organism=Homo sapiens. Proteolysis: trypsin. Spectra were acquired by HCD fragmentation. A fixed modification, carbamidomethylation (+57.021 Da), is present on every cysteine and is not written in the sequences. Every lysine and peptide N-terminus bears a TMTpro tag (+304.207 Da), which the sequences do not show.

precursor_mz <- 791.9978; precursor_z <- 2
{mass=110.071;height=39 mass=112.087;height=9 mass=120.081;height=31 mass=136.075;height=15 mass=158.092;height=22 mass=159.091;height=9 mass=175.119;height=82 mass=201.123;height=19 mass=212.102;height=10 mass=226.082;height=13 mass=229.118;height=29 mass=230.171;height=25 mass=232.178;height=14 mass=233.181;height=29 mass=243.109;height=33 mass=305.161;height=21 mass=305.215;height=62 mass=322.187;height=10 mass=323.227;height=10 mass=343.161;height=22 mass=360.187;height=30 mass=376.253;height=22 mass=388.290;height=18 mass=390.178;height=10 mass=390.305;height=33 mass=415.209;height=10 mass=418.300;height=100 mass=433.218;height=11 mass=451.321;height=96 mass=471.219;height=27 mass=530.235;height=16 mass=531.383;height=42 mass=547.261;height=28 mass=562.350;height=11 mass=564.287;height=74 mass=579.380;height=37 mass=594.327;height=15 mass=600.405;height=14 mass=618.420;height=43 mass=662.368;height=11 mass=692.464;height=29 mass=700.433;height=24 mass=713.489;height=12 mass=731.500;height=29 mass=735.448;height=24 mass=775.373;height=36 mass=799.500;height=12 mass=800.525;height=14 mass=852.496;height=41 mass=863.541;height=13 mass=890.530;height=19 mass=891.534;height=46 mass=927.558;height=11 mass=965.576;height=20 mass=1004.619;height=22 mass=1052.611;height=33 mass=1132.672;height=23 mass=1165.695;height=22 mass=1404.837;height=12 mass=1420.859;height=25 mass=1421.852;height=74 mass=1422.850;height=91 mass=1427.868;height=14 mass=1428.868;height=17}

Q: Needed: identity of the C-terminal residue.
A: K = lysine.

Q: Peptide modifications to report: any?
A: None.

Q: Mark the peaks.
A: 451.321 y1; 579.380 y2; 692.464 y3; 852.496 y4; 965.576 y5; 1052.611 y6; 1165.695 y7; 418.300 b1; 531.383 b2; 618.420 b3; 731.500 b4; 891.534 b5; 1004.619 b6; 1132.672 b7; 562.350 y2-NH3; 600.405 b3-H2O; 713.489 b4-H2O; 390.305 a1; 863.541 a5; 305.215 whole tag

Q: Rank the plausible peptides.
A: LLSLCLQK (prob. 0.99)

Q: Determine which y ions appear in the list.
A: y1, y2, y3, y4, y5, y6 and y7.

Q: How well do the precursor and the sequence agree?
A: Referenced to the computed m/z of 791.9959, the error is +2.3 ppm.

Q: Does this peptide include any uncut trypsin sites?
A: Count: 0.

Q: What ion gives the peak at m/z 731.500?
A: The m/z 731.500 peak is b4, meaning the first 4 residues (LLSL), charge 1+.